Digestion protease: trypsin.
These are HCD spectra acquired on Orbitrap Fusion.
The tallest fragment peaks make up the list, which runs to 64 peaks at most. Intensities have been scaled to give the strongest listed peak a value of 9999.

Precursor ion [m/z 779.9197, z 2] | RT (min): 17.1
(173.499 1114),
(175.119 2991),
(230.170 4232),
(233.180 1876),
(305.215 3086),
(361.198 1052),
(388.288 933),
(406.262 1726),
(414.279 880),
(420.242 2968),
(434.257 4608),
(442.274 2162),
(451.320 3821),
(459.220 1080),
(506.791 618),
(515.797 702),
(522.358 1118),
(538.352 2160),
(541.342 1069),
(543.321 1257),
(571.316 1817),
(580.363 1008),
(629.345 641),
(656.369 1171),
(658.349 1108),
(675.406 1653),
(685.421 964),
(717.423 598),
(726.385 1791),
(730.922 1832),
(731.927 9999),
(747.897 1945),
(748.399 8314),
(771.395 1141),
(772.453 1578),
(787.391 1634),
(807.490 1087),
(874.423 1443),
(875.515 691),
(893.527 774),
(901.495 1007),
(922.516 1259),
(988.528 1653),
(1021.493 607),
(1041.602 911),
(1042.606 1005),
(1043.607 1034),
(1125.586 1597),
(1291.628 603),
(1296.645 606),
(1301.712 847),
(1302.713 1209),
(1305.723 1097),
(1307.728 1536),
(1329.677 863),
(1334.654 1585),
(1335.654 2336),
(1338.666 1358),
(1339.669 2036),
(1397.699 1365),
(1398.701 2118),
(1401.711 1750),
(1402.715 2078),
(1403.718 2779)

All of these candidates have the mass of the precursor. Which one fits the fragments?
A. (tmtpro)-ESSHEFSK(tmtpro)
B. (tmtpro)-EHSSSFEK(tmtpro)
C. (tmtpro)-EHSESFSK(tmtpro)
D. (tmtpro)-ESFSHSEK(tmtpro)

(tmtpro)-EHSESFSK(tmtpro), choice C. Matched ions (b and y): 7 for A, 8 for B, 13 for C and 4 for D.

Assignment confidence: 0.99
Annotated peaks: 305.22: tag ion; 406.26: a1; 434.26: b1; 451.32: y1; 538.35: y2; 543.32: a2; 571.32: b2; 658.35: b3; 685.42: y3; 772.45: y4; 787.39: b4; 874.42: b5; 901.50: y5; 988.53: y6; 1021.49: b6; 1125.59: y7